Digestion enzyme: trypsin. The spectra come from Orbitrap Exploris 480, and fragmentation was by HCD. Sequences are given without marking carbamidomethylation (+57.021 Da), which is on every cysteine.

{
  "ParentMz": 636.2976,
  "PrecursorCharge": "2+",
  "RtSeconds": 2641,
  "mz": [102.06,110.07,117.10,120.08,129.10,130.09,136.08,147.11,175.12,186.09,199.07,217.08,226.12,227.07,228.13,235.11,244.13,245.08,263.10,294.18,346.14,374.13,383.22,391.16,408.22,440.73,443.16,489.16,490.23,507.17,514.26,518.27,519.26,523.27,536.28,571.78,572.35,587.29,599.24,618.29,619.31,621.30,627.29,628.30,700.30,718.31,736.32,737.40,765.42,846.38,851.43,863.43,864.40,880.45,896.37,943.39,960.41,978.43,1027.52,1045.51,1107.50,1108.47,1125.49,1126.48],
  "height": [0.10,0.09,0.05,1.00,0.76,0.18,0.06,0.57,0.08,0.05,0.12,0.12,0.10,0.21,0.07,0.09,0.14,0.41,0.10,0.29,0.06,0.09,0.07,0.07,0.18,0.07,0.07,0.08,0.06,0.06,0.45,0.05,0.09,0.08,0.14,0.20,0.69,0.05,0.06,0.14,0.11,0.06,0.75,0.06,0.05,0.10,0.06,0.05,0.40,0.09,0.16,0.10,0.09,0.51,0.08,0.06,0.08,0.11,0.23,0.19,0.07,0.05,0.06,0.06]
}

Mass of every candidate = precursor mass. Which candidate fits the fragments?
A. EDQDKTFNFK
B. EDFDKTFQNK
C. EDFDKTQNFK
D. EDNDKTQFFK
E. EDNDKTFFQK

Candidate C: EDFDKTQNFK. b and y ion matches: 9 for A, 13 for B, 16 for C, 8 for D and 6 for E.

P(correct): 99%
Peak labels: 120.08 imm(F), 129.10 y1-H2O, 627.29 parent-H2O++, 147.11 y1, 880.45 y7, 514.26 y8++, 245.08 b2, 765.42 y6, 294.18 y2, 1027.52 y8, 227.07 b2-H2O, 571.78 y9++, 130.09 y1-NH3, 408.22 y3, 244.13 internal DK, 536.28 y4, 217.08 a2, 978.43 b8, 619.31 y5-H2O, 263.10 internal DF, 102.06 a1, 863.43 y7-NH3, 718.31 b6-H2O, 374.13 b3-H2O, 519.26 y4-NH3, 235.11 internal DF-CO, 960.41 b8-H2O, 489.16 b4-H2O, 383.22 y6++, 440.73 y7++, 1126.48 b9 13C, 1125.49 b9, 736.32 b6, 507.17 b4, 1108.47 b9-NH3, 518.27 y4-H2O